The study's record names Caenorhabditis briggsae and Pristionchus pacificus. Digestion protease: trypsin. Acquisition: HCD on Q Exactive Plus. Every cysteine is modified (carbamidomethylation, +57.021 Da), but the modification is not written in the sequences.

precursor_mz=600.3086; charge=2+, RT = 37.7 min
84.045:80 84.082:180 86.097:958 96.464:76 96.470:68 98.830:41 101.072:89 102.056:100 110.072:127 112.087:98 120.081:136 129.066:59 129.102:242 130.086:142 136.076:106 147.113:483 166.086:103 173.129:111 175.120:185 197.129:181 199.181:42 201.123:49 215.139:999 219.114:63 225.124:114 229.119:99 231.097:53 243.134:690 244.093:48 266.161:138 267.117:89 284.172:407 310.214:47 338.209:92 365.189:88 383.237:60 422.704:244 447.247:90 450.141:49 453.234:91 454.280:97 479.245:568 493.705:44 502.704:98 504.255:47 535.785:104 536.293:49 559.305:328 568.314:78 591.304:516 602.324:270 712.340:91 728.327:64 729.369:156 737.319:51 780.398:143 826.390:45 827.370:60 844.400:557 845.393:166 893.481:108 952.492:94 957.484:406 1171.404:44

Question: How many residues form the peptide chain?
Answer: 10 amino acid residues.

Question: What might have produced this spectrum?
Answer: ELLDQM[Oxidation]AVHK
Certainty: very strong, 99%

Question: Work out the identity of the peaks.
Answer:
m/z 84.045: imm E-H2O
m/z 84.082: imm K-NH3
m/z 86.097: imm L/I
m/z 101.072: imm Q
m/z 102.056: a_1
m/z 110.072: imm H
m/z 129.102: y_1-H2O
m/z 130.086: y_1-NH3
m/z 147.113: y_1
m/z 201.123: LD-CO internal
m/z 215.139: a_2
m/z 225.124: b_2-H2O
m/z 229.119: LD internal
m/z 243.134: b_2
m/z 244.093: DQ internal
m/z 266.161: y_2-H2O
m/z 284.172: y_2
m/z 338.209: b_3-H2O
m/z 365.189: y_6^2+
m/z 383.237: y_3
m/z 422.704: y_7^2+
m/z 447.247: y_8-CH4SO^2+
m/z 453.234: b_4-H2O
m/z 454.280: y_4
m/z 479.245: y_8^2+
m/z 535.785: y_9^2+
m/z 568.314: precursor-CH4SO^2+
m/z 591.304: precursor-H2O^2+
m/z 712.340: y_6-NH3
m/z 728.327: b_6-H2O
m/z 729.369: y_6
m/z 780.398: y_7-CH4SO
m/z 826.390: y_7-H2O
m/z 827.370: y_7-NH3
m/z 844.400: y_7
m/z 893.481: y_8-CH4SO
m/z 957.484: y_8